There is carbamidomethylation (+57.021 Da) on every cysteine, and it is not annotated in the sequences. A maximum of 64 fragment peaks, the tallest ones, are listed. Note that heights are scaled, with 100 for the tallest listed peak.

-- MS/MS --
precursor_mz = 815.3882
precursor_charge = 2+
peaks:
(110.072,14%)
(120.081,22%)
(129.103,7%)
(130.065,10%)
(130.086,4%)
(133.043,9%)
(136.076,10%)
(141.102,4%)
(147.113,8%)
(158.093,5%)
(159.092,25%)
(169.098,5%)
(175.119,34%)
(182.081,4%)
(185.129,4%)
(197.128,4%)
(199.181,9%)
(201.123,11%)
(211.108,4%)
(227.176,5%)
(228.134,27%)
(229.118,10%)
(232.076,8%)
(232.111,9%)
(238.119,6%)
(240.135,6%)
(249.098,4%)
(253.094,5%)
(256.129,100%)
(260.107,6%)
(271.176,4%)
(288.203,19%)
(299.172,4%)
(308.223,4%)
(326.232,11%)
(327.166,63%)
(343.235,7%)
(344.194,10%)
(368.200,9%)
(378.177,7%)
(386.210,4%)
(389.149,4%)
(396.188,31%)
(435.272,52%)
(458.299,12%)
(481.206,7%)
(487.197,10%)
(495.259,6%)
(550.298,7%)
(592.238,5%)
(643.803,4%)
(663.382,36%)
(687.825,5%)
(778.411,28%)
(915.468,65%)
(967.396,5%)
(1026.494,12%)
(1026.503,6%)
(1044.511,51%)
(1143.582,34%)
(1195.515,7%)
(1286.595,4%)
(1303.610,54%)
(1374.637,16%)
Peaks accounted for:
175.12 → y1
288.20 → y2
435.27 → y3
550.30 → y4
663.38 → y5
778.41 → y6
915.47 → y7
1044.51 → y8
1143.58 → y9
1303.61 → y10
1374.64 → y11
687.83 → y11(2+)
256.13 → b2
327.17 → b3
487.20 → b4
967.40 → b8
1195.52 → b10
158.09 → y1-17
271.18 → y2-17
1026.50 → y8-18
1286.60 → y10-17
238.12 → b2-18
228.13 → a2
299.17 → a3
185.13 → internal-LA
201.12 → internal-VE-28
211.11 → internal-VE-18
229.12 → internal-VE
232.08 → internal-AC
232.11 → internal-CV-28
253.09 → internal-HD
260.11 → internal-CV
389.15 → internal-CVE
481.21 → internal-VEHD
110.07 → imm H
120.08 → imm F
133.04 → imm C(cam)
Top hit: [Formyl]-NLACVEHDLDFLR
Estimated probability: 90%
PTMs: formylation on the N-terminus | Formula: C70H108N20O23S | Calculated mass: 1628.7617 Da | Explained intensity: 77% | Backbone bonds with an ion: 11 of 12 | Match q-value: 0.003 | Residues the ladder does not order: N1-L2

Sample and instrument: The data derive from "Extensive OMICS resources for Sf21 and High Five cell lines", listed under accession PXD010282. Species listed for the study: Spodoptera frugiperda and Trichoplusia ni. The sample: strain: Sf21; material: cells; extract: tryptic peptides, high pH reversed-phase prefractionated; method: MaxQuant Andromeda peak list, HCD FTMS. Proteins were proteolysed with trypsin. Where isotope peaks gave a fragment's charge, it was converted to its singly charged m/z.